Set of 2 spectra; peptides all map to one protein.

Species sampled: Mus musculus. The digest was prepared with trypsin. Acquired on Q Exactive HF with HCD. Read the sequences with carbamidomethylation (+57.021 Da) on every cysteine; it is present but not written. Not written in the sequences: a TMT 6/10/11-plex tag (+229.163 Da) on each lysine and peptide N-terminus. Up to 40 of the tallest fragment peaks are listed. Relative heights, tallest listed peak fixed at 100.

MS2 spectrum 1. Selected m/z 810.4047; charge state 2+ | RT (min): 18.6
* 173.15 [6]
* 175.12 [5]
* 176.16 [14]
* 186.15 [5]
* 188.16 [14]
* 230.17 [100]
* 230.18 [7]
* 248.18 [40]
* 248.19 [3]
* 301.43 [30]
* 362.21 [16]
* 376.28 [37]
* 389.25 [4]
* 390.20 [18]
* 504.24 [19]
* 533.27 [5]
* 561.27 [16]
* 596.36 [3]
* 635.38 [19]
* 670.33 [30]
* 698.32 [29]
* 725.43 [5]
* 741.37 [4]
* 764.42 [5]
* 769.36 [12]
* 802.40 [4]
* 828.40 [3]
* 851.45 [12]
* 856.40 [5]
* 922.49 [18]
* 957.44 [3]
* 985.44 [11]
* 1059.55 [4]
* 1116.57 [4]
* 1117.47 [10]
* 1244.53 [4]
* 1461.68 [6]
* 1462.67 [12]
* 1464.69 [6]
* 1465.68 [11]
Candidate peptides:
* CNGHASECVK (99%)
Ion assignments: 230.17 [whole tag]; 362.21 [a1]; 376.28 [y1]; 390.20 [b1]; 504.24 [b2]; 533.27 [a3]; 561.27 [b3]; 635.38 [y3]; 670.33 [a4]; 698.32 [b4]; 741.37 [a5]; 764.42 [y4]; 769.36 [b5]; 828.40 [a6]; 851.45 [y5]; 856.40 [b6]; 922.49 [y6]; 957.44 [a7]; 985.44 [b7]; 1059.55 [y7]; 1116.57 [y8]; 1244.53 [b9]

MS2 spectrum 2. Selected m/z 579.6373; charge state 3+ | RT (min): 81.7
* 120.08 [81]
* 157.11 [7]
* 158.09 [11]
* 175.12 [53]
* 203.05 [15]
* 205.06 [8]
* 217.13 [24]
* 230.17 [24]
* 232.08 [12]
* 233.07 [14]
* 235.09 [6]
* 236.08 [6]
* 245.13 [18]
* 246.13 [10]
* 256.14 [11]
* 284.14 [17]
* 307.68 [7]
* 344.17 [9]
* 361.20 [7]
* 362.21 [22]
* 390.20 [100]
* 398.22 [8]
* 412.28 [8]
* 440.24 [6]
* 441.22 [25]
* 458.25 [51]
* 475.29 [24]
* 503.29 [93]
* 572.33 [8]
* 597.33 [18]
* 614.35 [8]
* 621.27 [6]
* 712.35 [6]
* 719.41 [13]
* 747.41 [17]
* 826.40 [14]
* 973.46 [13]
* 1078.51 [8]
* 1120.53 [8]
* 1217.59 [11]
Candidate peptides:
* CLPFFNDRPWR (99%)
Ion assignments: 120.08 [immonium F]; 157.11 [y1-H2O]; 158.09 [y1-NH3]; 175.12 [y1]; 217.13 [internal PF-CO]; 230.17 [whole tag]; 245.13 [internal PF]; 256.14 [internal PW-CO]; 284.14 [internal PW]; 307.68 [y4^2+]; 344.17 [y2-NH3]; 361.20 [y2]; 362.21 [a1]; 390.20 [b1]; 440.24 [y3-H2O]; 441.22 [y3-NH3]; 458.25 [y3]; 475.29 [a2]; 503.29 [b2]; 597.33 [y4-NH3]; 614.35 [y4]; 621.27 [internal PFFND]; 712.35 [y5-NH3]; 719.41 [a4]; 747.41 [b4]; 826.40 [y6-NH3]; 973.46 [y7-NH3]; 1120.53 [y8-NH3]; 1217.59 [y9-NH3]

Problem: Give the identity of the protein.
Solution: Laminin subunit gamma-1 (Lamc1, P02468).